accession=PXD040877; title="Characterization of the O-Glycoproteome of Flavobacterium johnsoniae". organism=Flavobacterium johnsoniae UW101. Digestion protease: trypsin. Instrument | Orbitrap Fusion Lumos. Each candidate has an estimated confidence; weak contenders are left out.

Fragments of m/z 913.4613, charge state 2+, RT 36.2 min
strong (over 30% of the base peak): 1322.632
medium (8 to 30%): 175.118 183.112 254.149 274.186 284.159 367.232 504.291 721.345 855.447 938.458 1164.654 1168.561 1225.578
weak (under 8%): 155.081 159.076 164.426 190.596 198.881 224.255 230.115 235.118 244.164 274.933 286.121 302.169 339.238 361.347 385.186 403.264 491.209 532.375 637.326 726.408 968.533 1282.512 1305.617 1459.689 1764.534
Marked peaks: 155.081 -> internal PG; 175.118 -> y_1; 183.112 -> b_2; 235.118 -> internal HP; 254.149 -> b_3; 274.186 -> y_2; 286.121 -> internal PGM; 339.238 -> a_4; 367.232 -> b_4; 385.186 -> internal PGMV; 504.291 -> b_5; 637.326 -> y_5; 721.345 -> y_13-H2O^2; 938.458 -> y_8; 1168.561 -> y_10; 1225.578 -> y_11; 1305.617 -> y_12-NH3; 1322.632 -> y_12; 1459.689 -> y_13
Hits:
1. [Delta:H(2)C(2)]-VGAIHPGMVATEFSEVR, probable
Mods: an acetaldehyde adduct on the N-terminus
Precursor error: -6.1 ppm
Explained intensity: 69%
Bond coverage: 10 of 16
Protein's organism: Flavobacterium johnsoniae
Precursor neutral mass: 1824.908 Da
Order taken from the database: V1-G2, M8-V9, A10-E12, F13-E15